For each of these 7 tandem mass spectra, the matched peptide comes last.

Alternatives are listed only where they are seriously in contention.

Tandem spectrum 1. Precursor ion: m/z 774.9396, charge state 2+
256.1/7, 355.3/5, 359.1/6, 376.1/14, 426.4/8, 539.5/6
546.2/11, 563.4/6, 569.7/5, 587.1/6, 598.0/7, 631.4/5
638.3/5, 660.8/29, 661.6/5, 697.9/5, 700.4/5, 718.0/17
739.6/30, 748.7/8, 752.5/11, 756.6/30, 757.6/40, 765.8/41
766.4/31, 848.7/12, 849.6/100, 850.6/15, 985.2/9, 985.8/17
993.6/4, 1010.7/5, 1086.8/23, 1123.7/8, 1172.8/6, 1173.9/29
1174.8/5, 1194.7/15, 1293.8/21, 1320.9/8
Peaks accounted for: 256.1 y2; 355.3 y3; 426.4 y4; 539.5 y5; 752.5 y7; 849.6 y8; 985.8 y9; 1086.8 y10; 1173.9 y11; 1320.9 y12; 660.8 y12++; 718.0 y13++; 700.4 b6; 1010.7 b9; 1123.7 b10; 1194.7 b11; 598.0 b11++; 1293.8 b12; 697.9 b13++; 359.1 b3-NH3; 546.2 b5-H2O; 993.6 b9-NH3; 765.8 precursor-H2O++; 850.6 y8 isotope; 1174.8 y11 isotope
Matches:
1) NNFSTK[+8.0142]PNVIAVTK[+8.0142] (almost certain, 99%)
Modifications: a heavy SILAC label on K6 and a heavy SILAC label on K14
Source protein: Pyridoxal phosphate homeostasis protein (NWMN_1098, A0A0H3K8A7)

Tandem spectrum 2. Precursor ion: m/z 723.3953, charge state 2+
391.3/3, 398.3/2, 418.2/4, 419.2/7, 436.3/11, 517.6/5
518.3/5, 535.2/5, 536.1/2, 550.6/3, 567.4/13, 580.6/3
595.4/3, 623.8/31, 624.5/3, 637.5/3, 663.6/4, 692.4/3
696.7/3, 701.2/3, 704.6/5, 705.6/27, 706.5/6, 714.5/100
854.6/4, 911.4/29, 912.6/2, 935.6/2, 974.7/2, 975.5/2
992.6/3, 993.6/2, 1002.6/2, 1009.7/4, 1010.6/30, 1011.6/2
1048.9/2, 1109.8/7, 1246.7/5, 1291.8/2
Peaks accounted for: 854.6 y8; 911.4 y9; 1010.6 y10; 1109.8 y11; 1246.7 y12; 623.8 y12++; 535.2 b5; 1291.8 b13; 418.2 b4-H2O; 518.3 b5-NH3; 436.3 b4 or y4; 714.5 precursor-H2O++; 536.1 b5 isotope; 912.6 y9 isotope; 1011.6 y10 isotope
Matches:
1) QAHVVGESTTPAIK[+8.0142] (almost certain, 99%)
Modifications: a heavy SILAC label on K14
Source protein: Uncharacterized protein (NWMN_0534, A0A0H3KB62)

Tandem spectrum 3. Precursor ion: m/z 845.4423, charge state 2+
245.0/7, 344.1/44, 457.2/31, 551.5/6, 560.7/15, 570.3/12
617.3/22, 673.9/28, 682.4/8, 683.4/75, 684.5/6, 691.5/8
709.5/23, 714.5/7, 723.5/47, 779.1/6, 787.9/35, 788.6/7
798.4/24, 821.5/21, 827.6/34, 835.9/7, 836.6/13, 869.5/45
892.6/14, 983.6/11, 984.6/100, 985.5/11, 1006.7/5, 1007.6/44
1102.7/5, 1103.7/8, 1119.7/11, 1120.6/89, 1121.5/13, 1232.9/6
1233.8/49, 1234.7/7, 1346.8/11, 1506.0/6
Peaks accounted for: 683.4 y6; 798.4 y7; 869.5 y8; 984.6 y9; 1120.6 y10; 560.7 y10++; 1233.8 y11; 617.3 y11++; 1346.8 y12; 673.9 y12++; 723.5 y13++; 787.9 y14++; 245.0 b2; 344.1 b3; 457.2 b4; 570.3 b5; 821.5 b7; 892.6 b8; 1007.6 b9; 1102.7 y10-H2O; 1103.7 y10-NH3; 714.5 y13-H2O++; 779.1 y14-H2O++; 836.6 precursor-H2O++; 684.5 y6 isotope; 985.5 y9 isotope; 1121.5 y10 isotope; 1234.7 y11 isotope
Matches:
1) DEVIIK[+8.0142]DADGNVVER[+10.0083] (almost certain, 99%)
Modifications: a heavy SILAC label on K6 and a heavy SILAC label on R15
Source protein: Glutamine--fructose-6-phosphate aminotransferase [isomerizing] (glmS, P64227)

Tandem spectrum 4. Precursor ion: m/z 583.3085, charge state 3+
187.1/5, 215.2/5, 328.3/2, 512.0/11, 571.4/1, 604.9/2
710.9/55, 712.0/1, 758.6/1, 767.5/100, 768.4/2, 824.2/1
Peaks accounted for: 604.9 y11++; 710.9 y13++; 767.5 y14++; 512.0 y14+++; 215.2 b2; 328.3 b3; 187.1 a2
Matches:
1) TILPDDHPYSIGNLGK[+8.0142] (highly likely, 90%)
Modifications: a heavy SILAC label on K16
Source protein: Pyruvate oxidase (poxB, A0A0H3KIX5)

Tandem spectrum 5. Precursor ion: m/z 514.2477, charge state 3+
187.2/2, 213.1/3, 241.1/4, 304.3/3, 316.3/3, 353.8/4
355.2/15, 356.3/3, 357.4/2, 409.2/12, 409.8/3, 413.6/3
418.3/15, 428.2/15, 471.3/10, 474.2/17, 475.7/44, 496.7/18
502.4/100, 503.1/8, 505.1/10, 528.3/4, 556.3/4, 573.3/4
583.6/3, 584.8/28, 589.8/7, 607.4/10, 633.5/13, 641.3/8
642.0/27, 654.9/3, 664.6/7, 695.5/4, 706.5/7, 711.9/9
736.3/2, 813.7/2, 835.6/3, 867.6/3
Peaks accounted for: 471.3 y4; 607.4 y5; 304.3 y5++; 475.7 y8++; 584.8 y10++; 642.0 y11++; 355.2 b3-H2O; 573.3 b5-H2O; 409.2 b7-H2O++ or y7-H2O++; 418.3 b7++ or y7++; 502.4 y9-H2O++ or b4-H2O
Matches:
1) EENFADEVK[+8.0142]GQMK[+8.0142] (almost certain, 99%)
Modifications: a heavy SILAC label on K9 and a heavy SILAC label on K13
Source protein: Elongation factor Ts (tsf, A6QGF7)

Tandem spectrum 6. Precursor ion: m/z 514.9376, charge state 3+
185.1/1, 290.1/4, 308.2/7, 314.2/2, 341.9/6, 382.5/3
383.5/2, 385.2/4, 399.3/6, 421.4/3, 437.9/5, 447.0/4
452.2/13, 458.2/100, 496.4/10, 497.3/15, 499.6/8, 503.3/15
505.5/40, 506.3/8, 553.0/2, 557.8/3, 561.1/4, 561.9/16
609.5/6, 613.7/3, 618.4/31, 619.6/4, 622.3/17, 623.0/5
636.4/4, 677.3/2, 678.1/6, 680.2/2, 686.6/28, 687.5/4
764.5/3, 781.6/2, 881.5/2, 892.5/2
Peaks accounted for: 185.1 y1; 314.2 y2; 385.2 y3; 636.4 y5; 764.5 y7; 892.5 y8; 447.0 y8++; 561.9 y10++; 618.4 y11++; 686.6 y12++; 458.2 y12+++; 308.2 b3; 421.4 b4; 290.1 b3-H2O
Matches:
1) AVHLTEQGADK[+8.0142]AER[+10.0083] (almost certain, 99%)
Modifications: a heavy SILAC label on K11 and a heavy SILAC label on R14
Source protein: Protein translocase subunit SecA 1 (secA1, A6QF62)

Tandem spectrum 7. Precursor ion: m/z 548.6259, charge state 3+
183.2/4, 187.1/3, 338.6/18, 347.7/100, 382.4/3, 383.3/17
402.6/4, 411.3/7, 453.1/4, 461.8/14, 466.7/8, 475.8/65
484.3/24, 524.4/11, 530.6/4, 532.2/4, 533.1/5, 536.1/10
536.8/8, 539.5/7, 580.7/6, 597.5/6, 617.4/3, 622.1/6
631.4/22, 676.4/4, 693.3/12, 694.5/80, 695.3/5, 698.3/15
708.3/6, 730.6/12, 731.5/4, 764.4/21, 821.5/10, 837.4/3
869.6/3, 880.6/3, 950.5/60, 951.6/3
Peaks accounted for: 383.3 y3; 484.3 y4; 597.5 y5; 694.5 y6; 880.6 y8; 693.3 b6; 764.4 b7; 821.5 b8; 411.3 b8++; 950.5 b9; 475.8 b9++; 524.4 b10++; 580.7 b11++; 631.4 b12++; 730.6 b14++; 695.3 y6 isotope
Matches:
1) IHAIEEAGEPLTPTR[+10.0083] (almost certain, 99%)
Modifications: a heavy SILAC label on R15
Source protein: Oligopeptidase F (NWMN_0870, A0A0H3KBV6)

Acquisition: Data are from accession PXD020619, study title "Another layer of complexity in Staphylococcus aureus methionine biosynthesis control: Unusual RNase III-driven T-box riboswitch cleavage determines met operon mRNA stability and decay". The analysed material came from Staphylococcus aureus subsp. aureus str. Newman. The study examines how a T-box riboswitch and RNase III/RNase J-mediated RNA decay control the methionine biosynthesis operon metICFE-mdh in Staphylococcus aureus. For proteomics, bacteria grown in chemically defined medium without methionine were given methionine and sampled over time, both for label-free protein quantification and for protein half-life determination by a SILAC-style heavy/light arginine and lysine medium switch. The digestion used trypsin. Expect fragment mass errors of up to 0.5 m/z.